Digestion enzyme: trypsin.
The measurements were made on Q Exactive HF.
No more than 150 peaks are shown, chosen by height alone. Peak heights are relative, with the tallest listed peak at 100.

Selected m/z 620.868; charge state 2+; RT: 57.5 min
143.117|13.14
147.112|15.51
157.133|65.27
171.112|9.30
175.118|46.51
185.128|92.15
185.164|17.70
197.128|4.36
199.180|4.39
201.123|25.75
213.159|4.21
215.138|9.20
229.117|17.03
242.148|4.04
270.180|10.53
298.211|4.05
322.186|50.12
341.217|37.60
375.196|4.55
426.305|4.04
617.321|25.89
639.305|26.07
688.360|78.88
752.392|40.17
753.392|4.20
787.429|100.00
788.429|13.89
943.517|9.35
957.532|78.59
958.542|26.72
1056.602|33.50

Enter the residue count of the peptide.
12 residues in total.

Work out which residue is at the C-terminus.
Arginine [R].

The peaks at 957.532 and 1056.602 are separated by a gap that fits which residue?
A gap of 99.070 fits valine (V), residue mass 99.068.

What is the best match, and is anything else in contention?
ALVGIVALEAER
Confidence: confident

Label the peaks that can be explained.
175.12 -> y1, 375.20 -> y3, 617.32 -> y5, 688.36 -> y6, 787.43 -> y7, 957.53 -> y9, 1056.60 -> y10, 185.13 -> b2, 341.22 -> b4, 157.13 -> a2, 143.12 -> int GI-CO, 171.11 -> int GI, 185.16 -> int LV-CO, 213.16 -> int LV, 270.18 -> int LVG, 788.43 -> y7 13C, 958.54 -> y9 13C

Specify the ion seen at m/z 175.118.
The peak at m/z 175.118 belongs to y1, i.e. the last residue (R), charge 1+.

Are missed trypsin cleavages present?
Missed cleavages: none.

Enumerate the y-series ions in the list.
y1, y3, y5, y6, y7, y9 and y10.